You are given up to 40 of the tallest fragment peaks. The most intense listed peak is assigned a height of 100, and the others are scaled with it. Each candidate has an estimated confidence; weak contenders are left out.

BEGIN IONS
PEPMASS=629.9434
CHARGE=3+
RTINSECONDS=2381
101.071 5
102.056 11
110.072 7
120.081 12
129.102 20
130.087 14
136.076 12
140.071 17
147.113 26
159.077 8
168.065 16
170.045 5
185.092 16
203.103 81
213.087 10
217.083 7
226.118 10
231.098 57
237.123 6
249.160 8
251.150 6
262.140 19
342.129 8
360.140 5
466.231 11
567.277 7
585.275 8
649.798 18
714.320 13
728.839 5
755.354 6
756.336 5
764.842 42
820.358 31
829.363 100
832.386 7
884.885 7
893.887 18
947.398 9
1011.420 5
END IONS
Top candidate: TEETEEREESTTGFDK (almost certain, 99%)
Mods: none
Mass error: +3.5 ppm
Protein match: Thyroid hormone receptor-associated protein 3 (THRAP3, Q9Y2W1)
Position in protein: 796-811
Protein's organism: Homo sapiens
Identified fragments: [(147.113, "y1 +K"), (262.140, "y2 +D"), (466.231, "y4 +GF"), (567.277, "y5 +T"), (755.354, "y7 +ST"), (585.275, "y10^2 +REE"), (649.798, "y11^2 +E"), (714.320, "y12^2 +E"), (764.842, "y13^2 +T"), (829.363, "y14^2 +E"), (893.887, "y15^2 +E"), (231.098, "b2 +TE"), (360.140, "b3 +E"), (129.102, "y1-H2O"), (130.087, "y1-NH3"), (756.336, "y13-NH3^2"), (820.358, "y14-H2O^2"), (884.885, "y15-H2O^2"), (213.087, "b2-H2O"), (342.129, "b3-H2O"), (203.103, "a2"), (159.077, "internal TG"), (217.083, "internal ES"), (102.056, "Imm-E"), (120.081, "Imm-F")]

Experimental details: Sample species: Homo sapiens. Method used for fragmentation: HCD.